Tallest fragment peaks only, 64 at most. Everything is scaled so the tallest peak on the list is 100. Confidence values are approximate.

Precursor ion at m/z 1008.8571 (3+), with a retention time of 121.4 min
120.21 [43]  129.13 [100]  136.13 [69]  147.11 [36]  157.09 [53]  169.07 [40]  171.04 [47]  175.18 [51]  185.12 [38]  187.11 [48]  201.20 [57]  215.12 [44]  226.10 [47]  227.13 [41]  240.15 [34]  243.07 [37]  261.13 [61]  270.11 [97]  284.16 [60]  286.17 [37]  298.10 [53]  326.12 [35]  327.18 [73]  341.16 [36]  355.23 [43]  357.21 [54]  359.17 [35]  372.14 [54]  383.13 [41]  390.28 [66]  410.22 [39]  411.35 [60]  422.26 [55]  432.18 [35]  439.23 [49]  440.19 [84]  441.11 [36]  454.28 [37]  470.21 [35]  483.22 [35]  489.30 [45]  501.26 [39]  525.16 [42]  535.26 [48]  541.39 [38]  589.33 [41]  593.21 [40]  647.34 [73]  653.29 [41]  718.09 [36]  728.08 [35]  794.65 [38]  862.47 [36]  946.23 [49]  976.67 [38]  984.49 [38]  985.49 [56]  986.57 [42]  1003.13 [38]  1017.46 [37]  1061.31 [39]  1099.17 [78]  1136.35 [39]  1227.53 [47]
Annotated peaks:
147.11,y1
261.13,y3
390.28,y4
489.30,y5
647.34,y7
718.09,y15++
1017.46,y21++
1099.17,y22++
1227.53,y25++
157.09,b2
270.11,b3
357.21,b4
129.13,a2 or y1-H2O
1003.13,p-H2O+++
136.13,Imm-Y
Interpretation: GVLSTIGSIYGEQDAVVKAATSMVSAVEGGK
Chance of being right: 0.99
Formula: C130H218N34O46S | Share of listed intensity explained: 29% | Bonds covered: 12 of 30 | From protein: Uncharacterized protein (SPN3US_0054, G5DEE7) | Taxon: Salmonella phage | Residues whose order the peaks leave open: G1-V2, T5-I6, G7-I9, G11-V16, V17-V24, S25-A26

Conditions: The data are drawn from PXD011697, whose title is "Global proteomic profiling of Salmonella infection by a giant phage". Species of origin: Salmonella phage SPN3US. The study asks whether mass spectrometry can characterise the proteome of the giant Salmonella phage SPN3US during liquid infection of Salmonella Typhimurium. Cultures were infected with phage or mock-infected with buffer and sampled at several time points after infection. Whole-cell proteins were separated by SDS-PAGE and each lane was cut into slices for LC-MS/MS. Recorded for this sample: material: cells; medium: M9CA medium with glucose. The proteins were cleaved with trypsin. For these measurements the instrument was Orbitrap Fusion Lumos. MS2 resolution: low (0.5 m/z tolerance).